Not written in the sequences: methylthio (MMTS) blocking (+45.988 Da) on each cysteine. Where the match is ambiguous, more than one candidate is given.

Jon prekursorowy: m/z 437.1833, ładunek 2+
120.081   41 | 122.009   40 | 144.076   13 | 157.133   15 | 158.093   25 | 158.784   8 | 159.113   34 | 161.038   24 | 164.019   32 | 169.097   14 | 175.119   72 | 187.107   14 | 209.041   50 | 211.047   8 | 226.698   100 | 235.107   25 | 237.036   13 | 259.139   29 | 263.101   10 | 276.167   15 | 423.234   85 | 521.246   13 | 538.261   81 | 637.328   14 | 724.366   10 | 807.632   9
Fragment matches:
mz,ion
175.119,y1
276.167,y2
423.234,y3
538.261,y4
637.328,y5
724.366,y6
237.036,b2
158.093,y1-NH3
259.139,y2-NH3
122.009,a1
209.041,a2
159.113,internal SV-CO
169.097,internal SV-H2O
187.107,internal SV
235.107,internal DF-CO
263.101,internal DF
120.081,imm. F
Top hit: CSVDFTR
Posterior probability: 99%
Molecular formula: C35H56N10O12S2; Theoretical neutral mass: 872.3521 Da; Error: -0.0 ppm; Bonds covered: 6 of 6; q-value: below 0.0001; Taxon: Homo sapiens; Observed mass: 872.352 Da

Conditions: The biological source of the sample is Homo sapiens. Conditions of this sample: strain: HEK293T; material: whole-cell lysate; extract: none (whole-cell digest); pool: Control-PEROXO and HA-PEROXO cells combined, high pH fractionated. Enzymatic digestion was performed using trypsin. The instrument was Q Exactive HF-X.